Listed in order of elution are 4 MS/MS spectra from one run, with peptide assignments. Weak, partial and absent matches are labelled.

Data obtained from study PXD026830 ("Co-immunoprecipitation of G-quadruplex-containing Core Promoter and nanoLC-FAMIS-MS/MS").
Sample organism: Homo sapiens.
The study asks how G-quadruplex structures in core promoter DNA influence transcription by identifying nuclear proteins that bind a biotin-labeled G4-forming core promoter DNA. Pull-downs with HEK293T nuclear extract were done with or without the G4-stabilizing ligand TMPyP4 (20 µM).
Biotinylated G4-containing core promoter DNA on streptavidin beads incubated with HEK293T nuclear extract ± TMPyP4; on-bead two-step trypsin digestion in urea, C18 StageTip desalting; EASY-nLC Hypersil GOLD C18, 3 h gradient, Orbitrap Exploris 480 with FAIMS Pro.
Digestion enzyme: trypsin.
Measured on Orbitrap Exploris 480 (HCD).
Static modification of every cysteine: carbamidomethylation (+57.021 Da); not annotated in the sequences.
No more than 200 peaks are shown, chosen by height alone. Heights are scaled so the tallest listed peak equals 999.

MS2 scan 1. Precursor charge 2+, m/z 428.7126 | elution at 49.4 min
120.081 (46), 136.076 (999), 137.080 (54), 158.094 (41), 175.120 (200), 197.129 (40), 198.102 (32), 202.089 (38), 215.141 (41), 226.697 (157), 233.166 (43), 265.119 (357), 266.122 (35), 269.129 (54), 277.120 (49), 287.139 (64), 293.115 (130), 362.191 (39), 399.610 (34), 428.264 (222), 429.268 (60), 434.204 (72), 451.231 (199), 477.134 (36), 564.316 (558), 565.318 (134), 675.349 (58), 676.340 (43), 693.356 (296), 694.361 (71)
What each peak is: -
First choice: unassigned
Measured neutral mass: 855.411 Da

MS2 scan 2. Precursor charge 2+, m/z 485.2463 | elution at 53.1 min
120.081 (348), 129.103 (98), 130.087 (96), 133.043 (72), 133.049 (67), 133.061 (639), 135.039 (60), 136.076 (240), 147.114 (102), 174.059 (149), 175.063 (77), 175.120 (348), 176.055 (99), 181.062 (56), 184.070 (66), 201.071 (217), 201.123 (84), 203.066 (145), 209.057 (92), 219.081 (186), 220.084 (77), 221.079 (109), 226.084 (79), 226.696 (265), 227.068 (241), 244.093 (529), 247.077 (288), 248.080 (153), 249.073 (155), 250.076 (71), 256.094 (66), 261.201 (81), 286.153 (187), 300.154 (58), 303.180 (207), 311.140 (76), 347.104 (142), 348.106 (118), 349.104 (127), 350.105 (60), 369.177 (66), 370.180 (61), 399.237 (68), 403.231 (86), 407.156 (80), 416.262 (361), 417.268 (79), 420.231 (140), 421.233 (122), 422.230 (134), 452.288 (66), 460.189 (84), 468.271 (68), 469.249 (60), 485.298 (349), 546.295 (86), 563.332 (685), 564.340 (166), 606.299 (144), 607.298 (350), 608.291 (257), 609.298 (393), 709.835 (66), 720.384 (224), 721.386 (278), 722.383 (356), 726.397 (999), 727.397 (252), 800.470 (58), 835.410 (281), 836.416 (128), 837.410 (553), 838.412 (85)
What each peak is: y1 +R = 175.120, y2 +Q = 303.180, y3 +L = 416.262, y4 +F = 563.332, y5 +Y = 726.397, b2 +DQ = 244.093, b3 +Y = 407.156, y2-NH3 = 286.153, y3-NH3 = 399.237, b2-H2O = 226.084, b2-NH3 = 227.068, YF internal = 311.140, imm. F = 120.081, imm. Y = 136.076, y3+i = 417.268, y4+i = 564.340, y5+i = 727.397
First choice: DQYFLQR - 80% / none of these - 20%
Measured neutral mass: 968.478 Da

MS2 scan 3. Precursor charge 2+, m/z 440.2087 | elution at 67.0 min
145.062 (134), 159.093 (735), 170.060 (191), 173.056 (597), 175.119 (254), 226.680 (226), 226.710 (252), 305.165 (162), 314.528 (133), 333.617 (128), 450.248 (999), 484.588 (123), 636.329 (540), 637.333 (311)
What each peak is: y1 +R = 175.119, y4 +GAF = 450.248, y5 +W = 636.329, b2 +DG = 173.056, y2-NH3 = 305.165, a2 = 145.062, imm. W = 159.093, y5+i = 637.333
First choice: DGAWGAFR - 85% / none of these - 15%
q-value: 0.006
Measured neutral mass: 878.403 Da
Order not fixed by the main ion series: D1-G2, G5-F7

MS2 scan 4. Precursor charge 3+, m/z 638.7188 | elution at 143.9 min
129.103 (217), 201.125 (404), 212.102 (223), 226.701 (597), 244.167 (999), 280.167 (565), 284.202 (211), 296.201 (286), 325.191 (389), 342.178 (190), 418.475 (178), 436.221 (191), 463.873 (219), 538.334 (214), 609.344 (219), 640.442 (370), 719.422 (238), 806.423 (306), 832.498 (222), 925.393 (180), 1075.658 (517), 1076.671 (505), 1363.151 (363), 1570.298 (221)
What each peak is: -
First choice: no confident match
Measured neutral mass: 1913.135 Da